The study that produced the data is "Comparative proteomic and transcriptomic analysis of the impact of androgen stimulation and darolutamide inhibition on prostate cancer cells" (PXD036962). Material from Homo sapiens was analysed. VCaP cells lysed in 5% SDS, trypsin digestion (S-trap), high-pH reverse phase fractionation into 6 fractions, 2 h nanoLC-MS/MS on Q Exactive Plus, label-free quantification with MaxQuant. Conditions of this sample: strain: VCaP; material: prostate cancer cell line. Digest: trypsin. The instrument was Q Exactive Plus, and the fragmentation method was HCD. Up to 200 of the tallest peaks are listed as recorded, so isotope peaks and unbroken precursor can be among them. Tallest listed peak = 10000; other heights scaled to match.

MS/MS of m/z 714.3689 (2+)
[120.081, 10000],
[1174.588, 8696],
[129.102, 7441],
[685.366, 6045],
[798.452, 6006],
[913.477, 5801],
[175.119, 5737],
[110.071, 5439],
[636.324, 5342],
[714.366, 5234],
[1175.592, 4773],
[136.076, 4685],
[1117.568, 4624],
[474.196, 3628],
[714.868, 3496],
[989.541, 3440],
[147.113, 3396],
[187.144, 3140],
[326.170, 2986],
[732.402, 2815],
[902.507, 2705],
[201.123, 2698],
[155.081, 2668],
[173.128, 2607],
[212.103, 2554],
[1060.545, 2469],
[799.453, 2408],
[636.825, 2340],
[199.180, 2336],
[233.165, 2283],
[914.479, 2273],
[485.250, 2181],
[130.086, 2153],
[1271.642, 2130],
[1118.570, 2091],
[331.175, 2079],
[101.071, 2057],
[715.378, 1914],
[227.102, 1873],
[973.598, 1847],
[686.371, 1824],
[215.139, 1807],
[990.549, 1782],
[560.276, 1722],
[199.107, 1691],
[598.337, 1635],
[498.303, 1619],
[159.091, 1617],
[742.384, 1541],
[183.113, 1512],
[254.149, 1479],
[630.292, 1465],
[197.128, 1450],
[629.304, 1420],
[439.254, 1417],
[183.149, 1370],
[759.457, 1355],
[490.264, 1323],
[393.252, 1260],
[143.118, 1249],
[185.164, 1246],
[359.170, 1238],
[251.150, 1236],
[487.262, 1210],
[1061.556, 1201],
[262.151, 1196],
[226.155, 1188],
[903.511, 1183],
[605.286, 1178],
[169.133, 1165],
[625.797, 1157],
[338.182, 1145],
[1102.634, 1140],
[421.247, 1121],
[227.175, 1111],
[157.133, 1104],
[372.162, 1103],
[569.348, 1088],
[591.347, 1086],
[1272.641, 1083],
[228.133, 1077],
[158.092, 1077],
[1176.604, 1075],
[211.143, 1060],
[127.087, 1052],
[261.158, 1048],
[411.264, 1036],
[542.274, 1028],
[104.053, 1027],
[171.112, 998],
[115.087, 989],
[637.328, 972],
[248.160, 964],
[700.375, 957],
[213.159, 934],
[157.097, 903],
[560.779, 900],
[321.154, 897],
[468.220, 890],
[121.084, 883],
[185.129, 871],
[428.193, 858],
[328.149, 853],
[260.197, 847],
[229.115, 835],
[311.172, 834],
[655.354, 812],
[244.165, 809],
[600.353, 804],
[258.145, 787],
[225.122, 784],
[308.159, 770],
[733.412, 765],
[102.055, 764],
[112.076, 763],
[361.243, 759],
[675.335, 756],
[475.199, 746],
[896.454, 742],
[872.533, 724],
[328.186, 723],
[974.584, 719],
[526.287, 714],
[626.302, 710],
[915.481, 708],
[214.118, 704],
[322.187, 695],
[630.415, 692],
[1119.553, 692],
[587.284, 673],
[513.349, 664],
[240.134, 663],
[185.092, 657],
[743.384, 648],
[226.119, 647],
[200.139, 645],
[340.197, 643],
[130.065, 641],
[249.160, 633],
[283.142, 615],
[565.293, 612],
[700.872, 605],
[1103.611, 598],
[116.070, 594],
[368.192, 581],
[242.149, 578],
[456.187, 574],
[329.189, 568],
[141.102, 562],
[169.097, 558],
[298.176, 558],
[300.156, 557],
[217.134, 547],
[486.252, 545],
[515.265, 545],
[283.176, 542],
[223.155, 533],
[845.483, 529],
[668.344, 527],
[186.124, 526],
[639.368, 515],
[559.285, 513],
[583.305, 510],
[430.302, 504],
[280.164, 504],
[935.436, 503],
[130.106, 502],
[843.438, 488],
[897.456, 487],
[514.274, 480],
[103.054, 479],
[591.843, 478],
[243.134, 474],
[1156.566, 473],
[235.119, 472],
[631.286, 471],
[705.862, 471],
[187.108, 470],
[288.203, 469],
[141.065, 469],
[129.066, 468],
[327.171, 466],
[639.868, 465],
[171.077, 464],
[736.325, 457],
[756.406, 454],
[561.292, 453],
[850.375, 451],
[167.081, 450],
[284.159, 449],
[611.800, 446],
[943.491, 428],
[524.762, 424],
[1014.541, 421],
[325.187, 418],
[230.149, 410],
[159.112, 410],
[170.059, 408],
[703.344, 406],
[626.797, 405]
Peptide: (+27.99)-KPGGFDISLFYR (confidence 75%) or K(+27.99)PGGFDISLFYR (confidence 15%)
Source protein: X-ray repair cross-complementing protein 6 (XRCC6, P12956); Location: 207-218
Labelled peaks (best match): y1 (175.119), y2 (338.182), y3 (485.250), y4 (598.337), y5 (685.366), y6 (798.452), y7 (913.477), y8 (1060.545), y9 (1117.568), y9^2 (559.285), y10 (1174.588), y11 (1271.642), y11^2 (636.324), b1 (157.097), b2 (254.149), b3 (311.172), b4 (368.192), b5 (515.265), b6 (630.292), b9 (943.491), y1-NH3 (158.092), y2-NH3 (321.154), y3-NH3 (468.220), y5-NH3 (668.344), y7-NH3 (896.454), a1 (129.102), a2 (226.155), a3 (283.176), a4 (340.197), a5 (487.262), prec-NH3^2 (705.862), prec^2 (714.366), int(PG-CO) (127.087), int(PG) (155.081), int(IS-CO) (173.128), int(IS-H2O) (183.113), int(IS) (201.123), int(PGG) (212.103), int(LF-CO) (233.165), int(LF) (261.158), int(PGGF) (359.170), int(PGGFD) (474.196), int(PGGFDI) (587.284), imm. F (120.081), imm. Y (136.076), imm. F iso1 (121.084), a1 iso1 (130.106), int(PGGFD) iso1 (475.199), y3 iso1 (486.252), y11^2 iso1 (636.825), y11^2 iso2 (637.328), y5 iso1 (686.371), prec^2 iso1 (714.868), y6 iso1 (799.453), y7-NH3 iso1 (897.456), y7 iso1 (914.479), y7 iso2 (915.481), y8 iso1 (1061.556), y9 iso1 (1118.570), y10 iso1 (1175.592), y10 iso2 (1176.604), y11 iso1 (1272.641)